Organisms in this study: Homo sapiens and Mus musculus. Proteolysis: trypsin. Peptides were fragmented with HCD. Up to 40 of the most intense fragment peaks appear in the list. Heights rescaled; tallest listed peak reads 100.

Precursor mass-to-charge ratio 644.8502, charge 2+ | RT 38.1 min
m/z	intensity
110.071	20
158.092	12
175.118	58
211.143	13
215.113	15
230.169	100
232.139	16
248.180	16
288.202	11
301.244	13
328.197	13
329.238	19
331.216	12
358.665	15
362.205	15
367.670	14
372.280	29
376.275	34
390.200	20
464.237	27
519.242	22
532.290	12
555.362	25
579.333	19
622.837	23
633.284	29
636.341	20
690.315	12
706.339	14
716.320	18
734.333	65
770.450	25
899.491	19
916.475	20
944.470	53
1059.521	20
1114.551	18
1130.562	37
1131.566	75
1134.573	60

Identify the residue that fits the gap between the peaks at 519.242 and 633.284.
Observed difference: 114.042. Matching residue: asparagine (N). Residue mass: 114.043.

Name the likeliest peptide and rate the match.
- [TMT6plex]-C[Carbamidomethyl]ENTPLIGR, 0.99

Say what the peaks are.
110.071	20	?
158.092	12	y1-NH3
175.118	58	y1
211.143	13	internal-PL
215.113	15	y2-NH3
230.169	100	tag ion
232.139	16	y2
248.180	16	?
288.202	11	?
301.244	13	?
328.197	13	y3-NH3
329.238	19	?
331.216	12	?
358.665	15	?
362.205	15	a1
367.670	14	?
372.280	29	?
376.275	34	?
390.200	20	b1
464.237	27	?
519.242	22	b2
532.290	12	?
555.362	25	y5
579.333	19	?
622.837	23	?
633.284	29	b3
636.341	20	?
690.315	12	?
706.339	14	a4
716.320	18	b4-H2O
734.333	65	b4
770.450	25	y7
899.491	19	y8
916.475	20	a6
944.470	53	b6
1059.521	20	?
1114.551	18	?
1130.562	37	?
1131.566	75	?
1134.573	60	?

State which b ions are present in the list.
b1, b2, b3, b4 and b6.

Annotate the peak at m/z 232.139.
The annotation at m/z 232.139 is y2, which stands for the last 2 residues (GR), charge 1+.

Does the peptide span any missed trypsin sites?
No.